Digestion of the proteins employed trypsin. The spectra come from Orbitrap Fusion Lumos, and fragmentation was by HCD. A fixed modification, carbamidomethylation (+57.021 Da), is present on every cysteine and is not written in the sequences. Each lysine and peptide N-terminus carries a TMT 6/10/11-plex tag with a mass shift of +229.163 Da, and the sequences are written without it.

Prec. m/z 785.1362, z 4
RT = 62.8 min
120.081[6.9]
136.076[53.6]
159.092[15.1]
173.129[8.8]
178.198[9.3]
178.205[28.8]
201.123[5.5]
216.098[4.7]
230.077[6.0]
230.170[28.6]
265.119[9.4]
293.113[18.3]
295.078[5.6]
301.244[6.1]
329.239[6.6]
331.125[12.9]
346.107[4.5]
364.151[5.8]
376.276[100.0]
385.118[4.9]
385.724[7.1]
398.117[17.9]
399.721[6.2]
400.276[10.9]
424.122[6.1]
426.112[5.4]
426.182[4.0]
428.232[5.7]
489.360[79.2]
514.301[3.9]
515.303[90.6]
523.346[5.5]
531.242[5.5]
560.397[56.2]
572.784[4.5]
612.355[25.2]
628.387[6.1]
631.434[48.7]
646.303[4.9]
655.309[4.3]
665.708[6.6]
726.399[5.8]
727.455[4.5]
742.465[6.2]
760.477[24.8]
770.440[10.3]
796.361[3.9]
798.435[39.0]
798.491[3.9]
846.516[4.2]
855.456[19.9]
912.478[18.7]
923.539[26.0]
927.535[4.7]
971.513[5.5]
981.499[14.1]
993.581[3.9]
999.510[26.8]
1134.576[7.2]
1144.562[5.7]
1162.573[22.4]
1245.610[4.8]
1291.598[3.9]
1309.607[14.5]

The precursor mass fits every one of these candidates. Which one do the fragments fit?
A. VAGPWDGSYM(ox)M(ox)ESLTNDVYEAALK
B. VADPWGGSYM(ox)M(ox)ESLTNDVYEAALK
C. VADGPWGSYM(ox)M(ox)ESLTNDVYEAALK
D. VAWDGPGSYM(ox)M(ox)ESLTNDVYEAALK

B, i.e. VADPWGGSYM(ox)M(ox)ESLTNDVYEAALK.

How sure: confident
Peak assignments:
376.276: y(1)
489.360: y(2)
560.397: y(3)
631.434: y(4)
760.477: y(5)
923.539: y(6)
329.239: b(1)
400.276: b(2)
515.303: b(3)
612.355: b(4)
798.435: b(5)
855.456: b(6)
912.478: b(7)
999.510: b(8)
1162.573: b(9)
1309.607: b(10)
742.465: y(5)-H2O
981.499: b(8)-H2O
1144.562: b(9)-H2O
1245.610: b(10)-CH4SO
1291.598: b(10)-H2O
301.244: a(1)
770.440: a(5)
971.513: a(8)
1134.576: a(9)
173.129: internal SL-CO
201.123: internal SL
216.098: internal TN
230.077: internal ND
265.119: internal YE-CO
293.113: internal YE
295.078: internal M(ox)M(ox)
331.125: internal TND
364.151: internal YEA
424.122: internal M(ox)M(ox)E
136.076: imm Y
159.092: imm W
230.170: cleaved tag